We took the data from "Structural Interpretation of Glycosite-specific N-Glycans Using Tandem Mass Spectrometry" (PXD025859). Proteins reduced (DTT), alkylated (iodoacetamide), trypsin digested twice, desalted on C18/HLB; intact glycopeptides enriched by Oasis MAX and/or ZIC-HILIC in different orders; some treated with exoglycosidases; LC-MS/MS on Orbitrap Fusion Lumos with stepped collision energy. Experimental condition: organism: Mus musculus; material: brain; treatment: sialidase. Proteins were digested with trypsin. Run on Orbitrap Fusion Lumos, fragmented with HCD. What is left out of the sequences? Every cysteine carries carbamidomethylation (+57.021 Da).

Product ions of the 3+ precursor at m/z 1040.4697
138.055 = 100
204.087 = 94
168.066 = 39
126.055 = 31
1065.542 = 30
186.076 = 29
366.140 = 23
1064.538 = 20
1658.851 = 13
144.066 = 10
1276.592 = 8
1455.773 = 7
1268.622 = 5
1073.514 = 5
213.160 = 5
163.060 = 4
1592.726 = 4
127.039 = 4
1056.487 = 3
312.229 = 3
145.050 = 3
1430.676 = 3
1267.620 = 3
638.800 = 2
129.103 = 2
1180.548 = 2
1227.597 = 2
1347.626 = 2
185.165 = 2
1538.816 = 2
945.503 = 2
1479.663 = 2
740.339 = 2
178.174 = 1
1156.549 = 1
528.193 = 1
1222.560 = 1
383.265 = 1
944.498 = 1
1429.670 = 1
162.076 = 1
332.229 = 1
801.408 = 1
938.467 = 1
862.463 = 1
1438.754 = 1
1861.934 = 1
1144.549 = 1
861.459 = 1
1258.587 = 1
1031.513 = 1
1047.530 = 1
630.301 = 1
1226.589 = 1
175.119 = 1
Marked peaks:
| m/z | ion |
|---|---|
| 1073.514 | y10 |
| 1144.549 | y11 +A |
| 213.160 | b2 +VL |
| 312.229 | b3 +V |
| 383.265 | b4 +A |
| 129.103 | y1-18 |
| 1056.487 | y10-17 |
| 1226.589 | y12-17 |
| 185.165 | a2 |
| 138.055 | HexNAc fragment oxonium |
| 144.066 | HexNAc fragment oxonium |
| 168.066 | HexNAc-2H2O oxonium |
| 186.076 | HexNAc-H2O oxonium |
| 204.087 | HexNAc oxonium |
| 366.140 | HexHexNAc oxonium |
| 528.193 | Hex2HexNAc oxonium |
| 1455.773 | Y0 |
| 1658.851 | Y1 |
| 1861.934 | Y2 |
Proposed sequence: VLVAPPSEEAN(+1663.61)TTK
How sure: strong, 90%
PTMs: an N-glycan of composition HexNAc5Hex4 on N11 | Calculated mass: 3118.3698 Da | Bond coverage: 3 of 13 | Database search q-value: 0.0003 | From protein: Excitatory amino acid transporter 2 (Slc1a2, P43006) | Protein positions: 195-208 | Taxon: Mus musculus | Measured neutral mass: 3118.387 Da | Residues the ladder does not order: V1-L2, P5-K14